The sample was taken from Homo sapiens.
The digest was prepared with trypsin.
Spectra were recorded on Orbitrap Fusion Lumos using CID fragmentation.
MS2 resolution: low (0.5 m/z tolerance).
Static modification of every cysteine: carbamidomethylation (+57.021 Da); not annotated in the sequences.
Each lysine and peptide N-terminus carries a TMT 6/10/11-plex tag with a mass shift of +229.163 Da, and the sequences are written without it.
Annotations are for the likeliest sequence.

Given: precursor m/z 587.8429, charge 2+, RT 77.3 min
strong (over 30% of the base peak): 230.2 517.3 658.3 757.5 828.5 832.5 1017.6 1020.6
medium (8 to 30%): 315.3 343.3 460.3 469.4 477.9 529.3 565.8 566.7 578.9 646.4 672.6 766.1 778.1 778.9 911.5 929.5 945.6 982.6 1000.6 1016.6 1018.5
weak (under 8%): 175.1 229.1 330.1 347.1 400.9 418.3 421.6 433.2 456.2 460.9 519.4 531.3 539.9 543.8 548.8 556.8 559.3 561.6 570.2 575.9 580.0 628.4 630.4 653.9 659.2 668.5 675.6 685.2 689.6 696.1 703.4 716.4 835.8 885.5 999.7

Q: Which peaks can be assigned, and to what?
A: [(175.1, "y1"), (229.1, "y2-NH3"), (315.3, "a1"), (343.3, "b1"), (347.1, "y3"), (418.3, "y4"), (517.3, "y5"), (529.3, "b2"), (578.9, "p-H2O++"), (628.4, "y6-H2O"), (630.4, "a3"), (646.4, "y6"), (658.3, "b3"), (659.2, "b3 isotope"), (757.5, "b4"), (828.5, "b5"), (832.5, "y7"), (911.5, "b6-H2O"), (929.5, "b6"), (982.6, "b7-H2O"), (1000.6, "b7")]

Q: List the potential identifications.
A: LWEVATAR (99%)

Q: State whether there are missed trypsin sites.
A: The peptide contains none.